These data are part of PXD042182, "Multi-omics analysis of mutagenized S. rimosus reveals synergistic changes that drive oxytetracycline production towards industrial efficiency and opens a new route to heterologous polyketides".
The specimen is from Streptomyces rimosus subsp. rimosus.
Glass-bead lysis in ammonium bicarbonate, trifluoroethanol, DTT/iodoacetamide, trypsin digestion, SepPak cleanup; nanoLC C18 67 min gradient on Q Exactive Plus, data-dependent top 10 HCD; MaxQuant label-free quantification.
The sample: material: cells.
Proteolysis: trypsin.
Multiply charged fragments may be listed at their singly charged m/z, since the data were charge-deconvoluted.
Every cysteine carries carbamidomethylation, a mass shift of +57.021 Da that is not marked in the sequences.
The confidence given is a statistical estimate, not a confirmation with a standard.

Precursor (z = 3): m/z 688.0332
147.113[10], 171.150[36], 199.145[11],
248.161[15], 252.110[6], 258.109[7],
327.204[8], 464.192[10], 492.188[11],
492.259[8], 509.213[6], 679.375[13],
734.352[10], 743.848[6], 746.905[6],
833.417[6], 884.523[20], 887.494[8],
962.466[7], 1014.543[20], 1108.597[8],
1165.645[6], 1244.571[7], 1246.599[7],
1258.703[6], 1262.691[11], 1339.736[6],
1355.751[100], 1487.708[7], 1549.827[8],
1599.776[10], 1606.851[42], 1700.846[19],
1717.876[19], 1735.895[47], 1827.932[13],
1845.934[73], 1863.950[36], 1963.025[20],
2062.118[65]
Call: VVQEGGHPASGRPQLMGITK
Est. probability: 99%
Elemental formula: C88H148N28O27S; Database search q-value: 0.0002; Protein match: DNA-directed RNA polymerase subunit beta' (rpoC, A0ABY3Z3N9); Protein positions: 1176-1195; Observed mass: 2061.078 Da; Stretches of unproven order: A9-S10, G11-I18
Peaks accounted for:
- 147.113: y1
- 248.161: y2
- 1258.703: y12
- 1355.751: y13
- 746.905: y14++
- 1549.827: y15
- 1606.851: y16
- 1735.895: y17
- 1863.950: y18
- 1963.025: y19
- 199.145: b2
- 327.204: b3
- 962.466: b10
- 1717.876: y17-H2O
- 1845.934: y18-H2O
- 171.150: a2
- 252.110: internal GGH
- 258.109: internal QE